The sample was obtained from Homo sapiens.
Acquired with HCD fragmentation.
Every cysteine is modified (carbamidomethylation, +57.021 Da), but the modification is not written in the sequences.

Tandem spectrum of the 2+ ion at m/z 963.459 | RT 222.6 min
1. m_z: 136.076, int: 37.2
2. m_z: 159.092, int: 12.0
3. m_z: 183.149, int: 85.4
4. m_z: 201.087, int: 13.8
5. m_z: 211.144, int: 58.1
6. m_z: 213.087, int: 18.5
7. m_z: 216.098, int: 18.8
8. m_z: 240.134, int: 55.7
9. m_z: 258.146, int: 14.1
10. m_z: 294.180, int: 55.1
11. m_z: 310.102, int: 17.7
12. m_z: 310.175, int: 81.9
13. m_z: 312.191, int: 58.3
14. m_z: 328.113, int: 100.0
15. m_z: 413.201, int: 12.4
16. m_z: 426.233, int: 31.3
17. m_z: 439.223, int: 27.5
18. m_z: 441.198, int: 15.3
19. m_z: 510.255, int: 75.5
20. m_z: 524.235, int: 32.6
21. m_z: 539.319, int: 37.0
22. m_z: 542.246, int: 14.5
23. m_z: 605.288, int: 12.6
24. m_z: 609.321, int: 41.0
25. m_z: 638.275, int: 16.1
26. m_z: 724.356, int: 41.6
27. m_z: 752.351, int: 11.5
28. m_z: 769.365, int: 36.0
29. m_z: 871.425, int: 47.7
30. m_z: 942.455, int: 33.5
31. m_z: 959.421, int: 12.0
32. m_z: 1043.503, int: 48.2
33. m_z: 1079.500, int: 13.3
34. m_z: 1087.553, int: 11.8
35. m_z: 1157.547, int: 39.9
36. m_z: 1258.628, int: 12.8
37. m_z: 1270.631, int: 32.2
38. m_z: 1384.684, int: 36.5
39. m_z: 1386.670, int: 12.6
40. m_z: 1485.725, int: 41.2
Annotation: b3 at 328.113 | int(PL-CO) at 183.149 | y2 at 310.175 | y4 at 510.255 | int(PLT) at 312.191 | int(PL) at 211.144 | int(EK-H2O) at 240.134 | int(PLT-H2O) at 294.180 | y9 at 1043.503 | y7 at 871.425 | y6 at 724.356 | y13 at 1485.725 | y5 at 609.321 | y10 at 1157.547 | Imm-Y at 136.076 | int(PLTNL) at 539.319 | y12 at 1384.684 | b7 at 769.365 | y8 at 942.455 | b5-H2O at 524.235 | y11 at 1270.631 | int(PLTN) at 426.233 | y3 at 439.223 | int(TN) at 216.098 | int(DP) at 213.087 | b3-H2O at 310.102 | b6-H2O at 638.275 | b4 at 441.198 | b5 at 542.246 | int(EK) at 258.146 | int(AE) at 201.087 | a4 at 413.201 | b7-NH3 at 752.351
Peptide call: DDPLTNLNTAFDVAEKY (near certain)
Formula: C85H128N20O31
Calculated monoisotopic mass: 1924.9054 Da
Matched intensity: 94%
Bond coverage: 13 of 16
Protein's organism: Homo sapiens
Observed mass: 1924.903 Da
Order taken from the database: D1-P3, K16-Y17